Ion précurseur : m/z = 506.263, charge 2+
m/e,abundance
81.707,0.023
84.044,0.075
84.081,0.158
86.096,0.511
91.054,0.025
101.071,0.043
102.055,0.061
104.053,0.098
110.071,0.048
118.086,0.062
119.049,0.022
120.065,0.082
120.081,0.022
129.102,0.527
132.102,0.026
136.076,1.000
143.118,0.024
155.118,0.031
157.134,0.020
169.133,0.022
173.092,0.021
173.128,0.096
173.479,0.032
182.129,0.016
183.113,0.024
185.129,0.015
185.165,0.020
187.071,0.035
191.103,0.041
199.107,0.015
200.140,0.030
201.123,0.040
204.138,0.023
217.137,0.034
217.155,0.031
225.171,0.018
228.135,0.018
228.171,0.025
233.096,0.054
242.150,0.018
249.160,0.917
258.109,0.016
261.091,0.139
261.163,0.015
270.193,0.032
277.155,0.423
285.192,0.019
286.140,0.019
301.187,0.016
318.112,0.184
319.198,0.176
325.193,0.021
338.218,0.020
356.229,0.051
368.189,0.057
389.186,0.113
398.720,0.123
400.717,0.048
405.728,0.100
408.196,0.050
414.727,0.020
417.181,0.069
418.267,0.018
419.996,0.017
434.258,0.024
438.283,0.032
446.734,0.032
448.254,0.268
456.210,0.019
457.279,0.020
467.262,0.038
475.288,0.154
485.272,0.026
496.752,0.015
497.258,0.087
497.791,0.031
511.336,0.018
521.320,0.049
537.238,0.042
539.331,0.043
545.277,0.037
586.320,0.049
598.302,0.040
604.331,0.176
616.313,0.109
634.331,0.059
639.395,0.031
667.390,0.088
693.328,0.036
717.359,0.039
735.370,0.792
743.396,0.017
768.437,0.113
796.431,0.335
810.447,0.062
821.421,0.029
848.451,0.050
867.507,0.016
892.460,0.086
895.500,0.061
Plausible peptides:
- YIMEGVKAT (99%)
Modified residues: none
Calculated monoisotopic mass: 1010.5107 Da
Matched intensity: 64%
Cleavages seen: 8 of 8
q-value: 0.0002
Protein: E3 ubiquitin-protein ligase RNF114 (RNF114, Q9Y508)
Species: Homo sapiens
Precursor neutral mass: 1010.511 Da
Assigned peaks:
E-H2O immonium	84.044
K-NH3 immonium	84.081
L/I immonium	86.096
y1-H2O	102.055
M immonium	104.053
y1	120.065
Y immonium	136.076
y2-H2O	173.092
int(EG)	187.071
y2	191.103
int(KA)	200.140
y4-NH3(2+)	201.123
int(VK)	228.171
int(ME-CO)	233.096
a2	249.160
int(ME)	261.091
b2	277.155
int(GVK)	285.192
int(EGV)	286.140
y3-H2O	301.187
int(MEG)	318.112
y3	319.198
int(GVKA)	356.229
y7(2+)	368.189
b3	408.196
int(MEGV)	417.181
y4	418.267
b8(2+)	446.734
y5-H2O	457.279
y5	475.288
precursor-H2O(2+)	497.258
b4	537.238
y6-H2O	586.320
y6	604.331
b6	693.328
y7-H2O	717.359
y7	735.370
b7	821.421
y8	848.451
b8	892.460

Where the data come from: Sample origin: Homo sapiens. Measurement was carried out with no protease digestion. Fragmentation: HCD; instrument: Orbitrap Fusion.